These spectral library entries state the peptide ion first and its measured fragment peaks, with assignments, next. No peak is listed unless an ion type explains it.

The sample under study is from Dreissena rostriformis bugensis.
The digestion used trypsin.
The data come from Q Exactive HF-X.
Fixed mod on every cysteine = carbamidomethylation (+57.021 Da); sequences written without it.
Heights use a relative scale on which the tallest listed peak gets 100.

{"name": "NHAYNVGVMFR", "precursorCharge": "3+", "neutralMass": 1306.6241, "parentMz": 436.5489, "peakList": [[104.053, 24, "Imm-M"], [110.072, 36, "Imm-H"], [120.081, 76, "Imm-F"], [136.076, 34, "Imm-Y"], [158.093, 16, "y1-NH3"], [175.119, 100, "y1"], [235.082, 27, "b2-NH3"], [252.109, 45, "b2"], [305.162, 33, "y5++"], [322.187, 55, "y2"], [323.146, 26, "b3"], [453.228, 43, "y3"], [486.207, 17, "b4"], [552.296, 18, "y4"], [600.251, 34, "b5"], [609.321, 76, "y5"]]}
Match probability: 0.99

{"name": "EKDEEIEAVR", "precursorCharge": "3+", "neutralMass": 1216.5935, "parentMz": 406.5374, "peakList": [[102.055, 37, "a1"], [158.092, 11, "y1-NH3"], [175.119, 58, "y1"], [240.134, 18, "b2-H2O"], [257.161, 10, "y2-NH3"], [258.144, 8, "b2"], [274.187, 15, "y2"], [345.224, 56, "y3"], [355.160, 17, "b3-H2O"], [374.121, 8, "int DEE"], [456.254, 22, "y4-H2O"], [474.267, 100, "y4"], [484.204, 15, "b4-H2O"], [587.352, 11, "y5"], [613.242, 14, "b5-H2O"], [631.255, 11, "b5"]]}
Match probability: 0.99

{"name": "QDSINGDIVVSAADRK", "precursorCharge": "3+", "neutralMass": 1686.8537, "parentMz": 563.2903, "peakList": [[101.071, 11, "a1"], [129.102, 40, "y1-H2O"], [130.086, 7, "y1-NH3"], [147.113, 12, "y1"], [159.076, 5, "int SA"], [172.072, 9, "int NG"], [173.129, 16, "int SI-CO"], [201.123, 7, "int SI"], [226.082, 5, "b2-H2O"], [227.066, 9, "b2-NH3"], [244.093, 9, "b2"], [286.140, 11, "int GDI"], [287.099, 18, "int NGD"], [303.213, 22, "y2"], [313.114, 7, "b3-H2O"], [324.176, 8, "y6++"], [373.712, 9, "y7++"], [400.182, 12, "int INGD"], [418.239, 5, "y3"], [426.198, 5, "b4-H2O"], [489.278, 18, "y4"], [540.236, 5, "b5-H2O"], [560.316, 28, "y5"], [565.812, 7, "y11++"], [622.837, 11, "y12++"], [629.331, 6, "y6-H2O"], [647.346, 100, "y6"], [712.288, 28, "b7-H2O"], [728.403, 7, "y7-H2O"], [729.390, 6, "y7-NH3"], [746.414, 92, "y7"], [825.371, 29, "b8-H2O"], [843.385, 6, "b8"], [845.485, 26, "y8"], [924.444, 15, "b9-H2O"], [958.569, 8, "y9"]]}
Match probability: 0.99

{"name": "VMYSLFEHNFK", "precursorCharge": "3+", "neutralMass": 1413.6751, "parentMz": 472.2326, "peakList": [[102.055, 22, "Imm-E"], [104.053, 25, "Imm-M"], [110.072, 33, "Imm-H"], [120.081, 80, "Imm-F"], [129.102, 37, "y1-H2O"], [130.086, 13, "y1-NH3"], [136.076, 99, "Imm-Y"], [147.113, 23, "y1"], [203.121, 100, "a2"], [231.118, 9, "b2"], [294.182, 9, "y2"], [408.226, 23, "y3"], [411.201, 13, "y6++"], [414.178, 10, "int FEH"], [545.281, 42, "y4"], [656.320, 8, "y5-H2O"], [674.322, 25, "y5"], [821.394, 44, "y6"], [934.476, 15, "y7"], [1021.510, 28, "y8"]]}
Match probability: 0.99

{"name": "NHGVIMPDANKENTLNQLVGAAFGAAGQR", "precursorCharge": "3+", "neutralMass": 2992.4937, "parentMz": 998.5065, "peakList": [[110.071, 8, "Imm-H"], [120.081, 14, "Imm-F"], [175.119, 12, "y1"], [215.139, 9, "int TL"], [235.082, 26, "b2-NH3"], [252.109, 71, "b2"], [292.103, 9, "b3-NH3"], [309.130, 42, "b3"], [360.202, 10, "y3"], [380.203, 11, "a4"], [391.172, 13, "b4-NH3"], [408.198, 50, "b4"], [431.235, 8, "y4"], [504.253, 12, "b5-NH3"], [521.282, 45, "b5"], [559.293, 20, "y6"], [635.293, 11, "b6-NH3"], [652.321, 37, "b6"], [706.363, 23, "y7"], [777.398, 29, "y8"], [848.441, 13, "y9"], [905.458, 100, "y10"], [930.435, 6, "b17-NH3++"], [1004.525, 67, "y11"], [1065.550, 7, "y21++"], [1117.608, 39, "y12"], [1163.071, 7, "y23-NH3++"], [1171.596, 17, "y23++"], [1228.606, 7, "y24-NH3++"], [1237.108, 7, "y24++"], [1237.617, 13, "b24-H2O++"], [1245.665, 17, "y13"], [1293.656, 7, "y25++"], [1359.710, 21, "y14"], [1371.696, 8, "y27++"]]}
Match probability: 0.99